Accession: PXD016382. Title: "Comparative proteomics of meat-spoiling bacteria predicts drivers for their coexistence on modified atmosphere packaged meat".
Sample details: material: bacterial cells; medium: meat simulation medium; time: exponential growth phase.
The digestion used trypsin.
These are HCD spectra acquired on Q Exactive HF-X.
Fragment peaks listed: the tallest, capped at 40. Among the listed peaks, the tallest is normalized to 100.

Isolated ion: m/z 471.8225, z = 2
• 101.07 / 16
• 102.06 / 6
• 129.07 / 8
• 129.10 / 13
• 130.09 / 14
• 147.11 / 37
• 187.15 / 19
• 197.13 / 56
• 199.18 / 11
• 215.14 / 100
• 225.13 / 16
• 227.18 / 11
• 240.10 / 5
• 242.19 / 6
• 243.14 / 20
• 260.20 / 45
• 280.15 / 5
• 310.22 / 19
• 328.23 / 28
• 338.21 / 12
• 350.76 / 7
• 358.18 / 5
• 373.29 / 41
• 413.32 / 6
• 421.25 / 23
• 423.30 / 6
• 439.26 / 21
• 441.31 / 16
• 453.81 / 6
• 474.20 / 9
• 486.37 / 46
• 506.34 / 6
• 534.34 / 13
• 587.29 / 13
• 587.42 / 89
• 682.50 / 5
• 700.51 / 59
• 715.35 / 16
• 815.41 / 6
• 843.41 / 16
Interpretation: ELLTIILK
Assignment confidence: near certain
PTMs: none
Chemical formula: C45H83N9O12
Theoretical neutral mass: 941.6161 Da
Precursor mass error: +15.2 ppm
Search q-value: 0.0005
Order not shown by the fragments: E1-L2
Annotation: 215.14 -> a(2) | 587.42 -> y(5) | 700.51 -> y(6) | 486.37 -> y(4) | 260.20 -> y(2) | 373.29 -> y(3) | 147.11 -> y(1) | 328.23 -> a(3) | 439.26 -> b(4)-18 | 243.14 -> b(2) | 441.31 -> internal LLTI | 225.13 -> b(2)-18 | 130.09 -> y(1)-17 | 129.10 -> y(1)-18 | 338.21 -> b(3)-18 | 227.18 -> internal LL | 199.18 -> internal LL-28 | 350.76 -> y(6)^2+ | 102.06 -> a(1) | 242.19 -> y(2)-18 | 682.50 -> y(6)-18